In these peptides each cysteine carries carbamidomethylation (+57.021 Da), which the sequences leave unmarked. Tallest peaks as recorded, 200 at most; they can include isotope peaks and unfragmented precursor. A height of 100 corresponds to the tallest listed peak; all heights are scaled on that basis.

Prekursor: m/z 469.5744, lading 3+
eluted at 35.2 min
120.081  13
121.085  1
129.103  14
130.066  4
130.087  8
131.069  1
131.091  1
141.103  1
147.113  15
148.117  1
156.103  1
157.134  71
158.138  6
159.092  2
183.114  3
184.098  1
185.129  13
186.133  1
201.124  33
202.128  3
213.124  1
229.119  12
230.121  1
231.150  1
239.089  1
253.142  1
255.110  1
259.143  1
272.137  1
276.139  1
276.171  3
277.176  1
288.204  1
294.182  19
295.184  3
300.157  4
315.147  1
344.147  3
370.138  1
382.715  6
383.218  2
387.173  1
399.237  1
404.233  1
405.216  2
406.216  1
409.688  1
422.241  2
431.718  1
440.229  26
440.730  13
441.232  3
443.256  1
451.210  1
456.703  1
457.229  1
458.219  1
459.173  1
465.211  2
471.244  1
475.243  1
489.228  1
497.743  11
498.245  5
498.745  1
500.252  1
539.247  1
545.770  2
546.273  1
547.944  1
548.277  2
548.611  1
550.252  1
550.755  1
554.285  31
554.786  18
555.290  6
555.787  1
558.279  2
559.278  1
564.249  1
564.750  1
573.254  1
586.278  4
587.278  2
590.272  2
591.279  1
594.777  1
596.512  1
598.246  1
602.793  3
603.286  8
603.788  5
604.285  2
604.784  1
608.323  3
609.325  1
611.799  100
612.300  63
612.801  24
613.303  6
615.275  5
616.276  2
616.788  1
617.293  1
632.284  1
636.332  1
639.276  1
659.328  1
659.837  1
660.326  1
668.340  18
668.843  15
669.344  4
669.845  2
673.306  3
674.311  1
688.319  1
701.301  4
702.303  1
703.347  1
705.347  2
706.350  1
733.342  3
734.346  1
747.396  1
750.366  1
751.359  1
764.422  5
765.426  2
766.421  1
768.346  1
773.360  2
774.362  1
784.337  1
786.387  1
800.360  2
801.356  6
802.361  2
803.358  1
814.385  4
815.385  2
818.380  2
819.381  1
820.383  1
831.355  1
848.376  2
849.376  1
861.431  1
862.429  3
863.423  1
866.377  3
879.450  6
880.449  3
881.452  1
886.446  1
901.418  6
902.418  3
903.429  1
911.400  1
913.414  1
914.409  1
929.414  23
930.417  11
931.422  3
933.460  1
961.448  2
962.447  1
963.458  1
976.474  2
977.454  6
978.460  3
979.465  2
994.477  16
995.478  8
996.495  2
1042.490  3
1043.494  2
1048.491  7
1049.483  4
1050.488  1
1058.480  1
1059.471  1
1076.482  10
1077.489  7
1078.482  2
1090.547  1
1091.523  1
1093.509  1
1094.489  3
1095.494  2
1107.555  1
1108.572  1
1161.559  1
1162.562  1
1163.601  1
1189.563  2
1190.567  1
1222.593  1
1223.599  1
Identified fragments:
m/z 147.11: y1
m/z 294.18: y2
m/z 422.24: y3
m/z 608.32: y4
m/z 764.42: y5
m/z 382.72: y5²⁺
m/z 879.45: y6
m/z 440.23: y6²⁺
m/z 994.48: y7
m/z 497.74: y7²⁺
m/z 1107.56: y8
m/z 554.29: y8²⁺
m/z 1222.59: y9
m/z 611.80: y9²⁺
m/z 668.34: y10²⁺
m/z 185.13: b2
m/z 300.16: b3
m/z 129.10: y1-H2O
m/z 130.09: y1-NH3
m/z 276.17: y2-H2O
m/z 404.23: y3-H2O
m/z 405.22: y3-NH3
m/z 747.40: y5-NH3
m/z 862.43: y6-NH3
m/z 431.72: y6-NH3²⁺
m/z 976.47: y7-H2O
m/z 977.45: y7-NH3
m/z 489.23: y7-NH3²⁺
m/z 545.77: y8-NH3²⁺
m/z 602.79: y9-H2O²⁺
m/z 603.29: y9-NH3²⁺
m/z 157.13: a2
m/z 201.12: int. LD-CO
m/z 229.12: int. LD
m/z 272.14: int. DR
m/z 315.15: int. WQ
m/z 344.15: int. DLD
m/z 457.23: int. LDLD
m/z 458.22: int. DRW
m/z 459.17: int. DLDD
m/z 500.25: int. LDDR
m/z 586.28: int. DRWQ
m/z 120.08: immonium F
m/z 159.09: immonium W
m/z 121.09: immonium F isotope
m/z 131.09: y1-NH3 isotope
m/z 148.12: y1 isotope
m/z 158.14: a2 isotope
m/z 186.13: b2 isotope
m/z 202.13: int. LD-CO isotope
m/z 230.12: int. LD isotope
m/z 277.18: y2-H2O isotope
m/z 295.18: y2 isotope
m/z 383.22: y5²⁺ isotope
m/z 406.22: y3-NH3 isotope
m/z 440.73: y6²⁺ isotope
m/z 441.23: y6²⁺ 2nd isotope
m/z 498.25: y7²⁺ isotope
m/z 498.75: y7²⁺ 2nd isotope
m/z 546.27: y8-NH3²⁺ isotope
m/z 554.79: y8²⁺ isotope
m/z 555.29: y8²⁺ 2nd isotope
m/z 555.79: y8²⁺ 3rd isotope
m/z 587.28: int. DRWQ isotope
m/z 603.79: y9-NH3²⁺ isotope
m/z 604.29: y9-NH3²⁺ 2nd isotope
m/z 604.78: y9-NH3²⁺ 3rd isotope
m/z 609.33: y4 isotope
m/z 612.30: y9²⁺ isotope
m/z 612.80: y9²⁺ 2nd isotope
m/z 613.30: y9²⁺ 3rd isotope
m/z 668.84: y10²⁺ isotope
m/z 669.34: y10²⁺ 2nd isotope
m/z 669.85: y10²⁺ 3rd isotope
m/z 765.43: y5 isotope
m/z 880.45: y6 isotope
m/z 881.45: y6 2nd isotope
m/z 978.46: y7-NH3 isotope
m/z 979.47: y7-NH3 2nd isotope
m/z 995.48: y7 isotope
m/z 1223.60: y9 isotope
Potential peptides:
1. ALDLDDRWQFK, 99%
Molecular formula: C64H95N17O19
Monoisotopic mass: 1405.6990 Da
Cleavages seen: 10 of 10
Source protein: BRCA1-A complex subunit Abraxas 1 (ABRAXAS1, Q6UWZ7)
Species: Homo sapiens
Neutral mass: 1405.701 Da
Residues whose order the peaks leave open: none

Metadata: Species: Homo sapiens. The enzyme used for digestion was trypsin. Ion dissociation was performed by HCD.